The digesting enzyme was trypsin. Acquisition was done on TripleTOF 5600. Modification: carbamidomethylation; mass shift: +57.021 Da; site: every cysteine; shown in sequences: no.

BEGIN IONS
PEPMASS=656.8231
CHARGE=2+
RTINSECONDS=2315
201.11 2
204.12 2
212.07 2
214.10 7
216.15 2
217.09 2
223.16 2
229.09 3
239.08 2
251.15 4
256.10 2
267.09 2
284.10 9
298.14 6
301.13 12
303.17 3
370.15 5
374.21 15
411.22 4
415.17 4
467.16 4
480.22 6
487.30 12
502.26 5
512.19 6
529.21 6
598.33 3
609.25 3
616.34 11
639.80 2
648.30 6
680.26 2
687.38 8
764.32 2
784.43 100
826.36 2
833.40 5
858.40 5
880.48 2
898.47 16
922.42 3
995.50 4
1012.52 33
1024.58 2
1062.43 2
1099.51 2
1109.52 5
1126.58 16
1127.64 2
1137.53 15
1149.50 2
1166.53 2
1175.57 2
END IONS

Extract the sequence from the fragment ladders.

The neutral mass is 1311.632 Da for the 2+ precursor at m/z 656.8231.

From a start of water plus a proton (19.018), the y ions read from the C-terminal end:
y2 303.17: +284.15 = perhaps Q + R (order unknown)
y3 374.21: +71.04 = A
y4 487.30: +113.09 = L/I
y5 616.34: +129.04 = E
y6 687.38: +71.04 = A
y7 784.43: +97.05 = P
y8 898.47: +114.04 = N
y9 1012.52: +114.05 = N
y10 1126.58: +114.06 = N
MH+ exceeds the last y ion by 186.06, corresponding to W

b ladder, starting at 1.007 for a proton, read from the N-terminus:
b2 301.13: +300.12 = perhaps H + Y, or N + W (order unknown)
b3 415.17: +114.04 = N
b4 529.21: +114.04 = N
b? 826.36: +297.15 = an unassigned stretch

Together the steps give WNNNPAELA(284.15 Da), with each open stretch written as its mass. I and L are not distinguished.

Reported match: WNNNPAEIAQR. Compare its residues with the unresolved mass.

- QR: calculated 284.160, observed 284.15
Its calculated mass is 1311.632 Da, and the precursor gives 1311.632.

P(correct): 99%
Assigned peaks: b2-NH3 284.10; int. PAE 298.14; b2 301.13; y2 303.17; y3 374.21; b3 415.17; y4 487.30; b4-NH3 512.19; b4 529.21; y5-H2O 598.33; b5-NH3 609.25; y5 616.34; prec-NH3++ 648.30; y6 687.38; y7 784.43; b7 826.36; y8-H2O 880.48; y8 898.47; b8-NH3 922.42; y9-NH3 995.50; y9 1012.52; y10-NH3 1109.52; y10 1126.58